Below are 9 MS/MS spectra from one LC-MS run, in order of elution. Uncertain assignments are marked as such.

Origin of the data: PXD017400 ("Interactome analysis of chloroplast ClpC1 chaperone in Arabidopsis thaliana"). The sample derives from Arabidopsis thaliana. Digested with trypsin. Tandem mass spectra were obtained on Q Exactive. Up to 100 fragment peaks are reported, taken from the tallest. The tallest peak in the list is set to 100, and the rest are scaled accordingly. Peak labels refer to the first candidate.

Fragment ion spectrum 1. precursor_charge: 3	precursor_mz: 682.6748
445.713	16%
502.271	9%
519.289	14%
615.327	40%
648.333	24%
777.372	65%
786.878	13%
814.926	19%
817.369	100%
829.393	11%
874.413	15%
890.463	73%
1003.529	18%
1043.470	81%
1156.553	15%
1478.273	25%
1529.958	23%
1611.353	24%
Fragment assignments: y4 519.289, y5 +E 648.333, y6 +E 777.372, y7 +L 890.463, y8 +L 1003.529, y8++ 502.271, y10++ +PE 615.327, b7 817.369, b9 +PE 1043.470, b10 +L 1156.553
Call: ERLSSEDPELLEEERSK
Reliability: probable
Alternative assignments: n/a

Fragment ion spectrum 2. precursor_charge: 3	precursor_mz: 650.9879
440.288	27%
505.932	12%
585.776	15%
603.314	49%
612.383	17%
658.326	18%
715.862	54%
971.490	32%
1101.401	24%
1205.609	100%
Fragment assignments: y8 971.490, y10 +PH 1205.609, y10++ 603.314, y12++ +PQ 715.862, y11-H2O++ 658.326
Call: SYGNVPQPHAAIYYSQR
Reliability: uncertain
Alternative assignments: n/a

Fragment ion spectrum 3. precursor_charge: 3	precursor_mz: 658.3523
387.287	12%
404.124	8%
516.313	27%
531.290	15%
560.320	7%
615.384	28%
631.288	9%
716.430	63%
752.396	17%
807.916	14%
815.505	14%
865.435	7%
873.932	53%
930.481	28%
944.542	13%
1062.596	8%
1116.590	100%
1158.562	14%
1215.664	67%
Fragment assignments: y4 516.313, y5 +V 615.384, y6 +T 716.430, y7 +V 815.505, y8 +E 944.542, y10 +GD 1116.590, y11 +V 1215.664, y13++ +C[Carbamidomethyl]K 752.396, y15++ +DQ 873.932, y16++ +L 930.481, y14-NH3++ 807.916, y15-NH3++ 865.435, internal DQC[Carbamidomethyl] 404.124
Call: ILDQC[Carbamidomethyl]KVGDEVTVEVLR
Reliability: secure
Alternative assignments: n/a

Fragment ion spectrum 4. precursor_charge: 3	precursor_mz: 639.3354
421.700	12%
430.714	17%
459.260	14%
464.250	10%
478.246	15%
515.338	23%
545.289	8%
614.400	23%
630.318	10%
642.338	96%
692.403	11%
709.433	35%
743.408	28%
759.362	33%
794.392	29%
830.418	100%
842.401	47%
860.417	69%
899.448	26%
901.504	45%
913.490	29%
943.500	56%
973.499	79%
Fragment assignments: y4 545.289, y5 +P 642.338, y7 +ST 830.418, y8 +L 943.500, b6 630.318, b7 +E 759.362, b8 +T 860.417, b8++ 430.714, b9 +L 973.499, b8-H2O 842.401, b8-H2O++ 421.700, b9-H2O++ 478.246
Call: IRDSSAETLLSTPWPSR
Reliability: probable
Alternative assignments: n/a

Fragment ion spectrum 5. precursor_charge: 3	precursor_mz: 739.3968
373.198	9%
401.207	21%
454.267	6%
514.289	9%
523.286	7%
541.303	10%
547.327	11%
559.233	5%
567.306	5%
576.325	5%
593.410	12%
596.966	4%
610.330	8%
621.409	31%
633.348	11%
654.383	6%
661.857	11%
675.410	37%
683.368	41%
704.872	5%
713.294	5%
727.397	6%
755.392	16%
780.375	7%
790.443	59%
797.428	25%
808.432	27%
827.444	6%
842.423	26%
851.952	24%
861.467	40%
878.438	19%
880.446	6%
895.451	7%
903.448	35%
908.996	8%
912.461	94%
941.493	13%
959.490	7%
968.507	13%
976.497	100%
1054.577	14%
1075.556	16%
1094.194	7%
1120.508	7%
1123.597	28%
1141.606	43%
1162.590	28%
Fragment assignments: y7 675.410, y8 +D 790.443, y9 +A 861.467, y10 +D 976.497, y11 +V 1075.556, y12 +S 1162.590, y16++ 808.432, y17++ +S 851.952, b4 401.207, b5 +L 514.289, b9 941.493, b10 +I 1054.577, b11 +S 1141.606, b11-H2O 1123.597, b14-H2O++ 704.872, internal PKDI 454.267, internal PKDIS 541.303
Call: TGEILSPKDISVDADGTSLAVK
Reliability: probable
Alternative assignments: n/a

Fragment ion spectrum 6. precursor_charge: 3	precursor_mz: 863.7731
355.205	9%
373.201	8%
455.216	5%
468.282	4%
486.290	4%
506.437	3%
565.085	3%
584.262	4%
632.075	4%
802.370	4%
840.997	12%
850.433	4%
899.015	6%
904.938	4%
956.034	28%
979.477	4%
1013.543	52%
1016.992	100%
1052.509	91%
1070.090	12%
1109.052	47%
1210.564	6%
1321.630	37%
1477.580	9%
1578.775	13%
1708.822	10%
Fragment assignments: y7 850.433, y8 +E 979.477, y12 1321.630, y14 +EK 1578.775, y18++ 1016.992, y19++ +A 1052.509, y20++ +I 1109.052, b5 486.290, b5-H2O 468.282, internal PEVE 455.216
Call: ASTLIAPEVEEKGGEVEDFEQLAK
Reliability: probable
Alternative assignments: n/a

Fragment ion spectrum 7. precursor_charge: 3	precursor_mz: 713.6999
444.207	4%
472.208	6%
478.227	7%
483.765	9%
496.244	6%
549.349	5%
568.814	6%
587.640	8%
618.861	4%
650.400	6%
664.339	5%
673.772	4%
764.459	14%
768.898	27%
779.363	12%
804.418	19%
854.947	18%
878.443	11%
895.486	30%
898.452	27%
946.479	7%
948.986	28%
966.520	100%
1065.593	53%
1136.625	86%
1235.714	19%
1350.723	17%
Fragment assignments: y4 549.349, y5 +T 650.400, y7 +MN 895.486, y8 +A 966.520, y8++ 483.765, y9 +V 1065.593, y10 +A 1136.625, y10++ 568.814, y12 +DV 1350.723, y14++ +GE 768.898, y15++ +A 804.418, y16++ +T 854.947, y17++ +S 898.452, y18++ +T 948.986
Call: ELTSTAGEDVAVAMNTFVKR
Reliability: secure
Alternative assignments: n/a

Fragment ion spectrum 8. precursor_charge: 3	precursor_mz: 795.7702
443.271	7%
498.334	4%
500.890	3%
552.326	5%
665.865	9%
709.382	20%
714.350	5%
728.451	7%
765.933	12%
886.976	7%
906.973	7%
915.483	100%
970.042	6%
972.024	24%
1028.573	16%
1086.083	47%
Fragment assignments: y6 728.451, y12++ 665.865, y13++ +S 709.382, y14++ +I 765.933, y16++ +NQ 886.976, y17++ +G 915.483, y18++ +I 972.024, y19++ +L 1028.573, y20++ +D 1086.083, y17-NH3++ 906.973
Call: TLDLIGNQISGGIPYDIGRLNR
Reliability: probable
Alternative assignments: n/a

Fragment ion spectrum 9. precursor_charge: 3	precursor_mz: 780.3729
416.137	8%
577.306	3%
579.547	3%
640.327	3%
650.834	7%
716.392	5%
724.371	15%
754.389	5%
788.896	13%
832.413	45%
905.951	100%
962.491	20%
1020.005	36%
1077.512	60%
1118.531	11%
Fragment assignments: y8 754.389, y12++ 577.306, y13++ +F 650.834, y14++ +F 724.371, y15++ +E 788.896, y16++ +S 832.413, y17++ +F 905.951, y18++ +I 962.491, y19++ +D 1020.005, y20++ +D 1077.512, b4 416.137
Call: NADDIFSEFFGVSRPSGPSGPR
Reliability: probable
Alternative assignments: n/a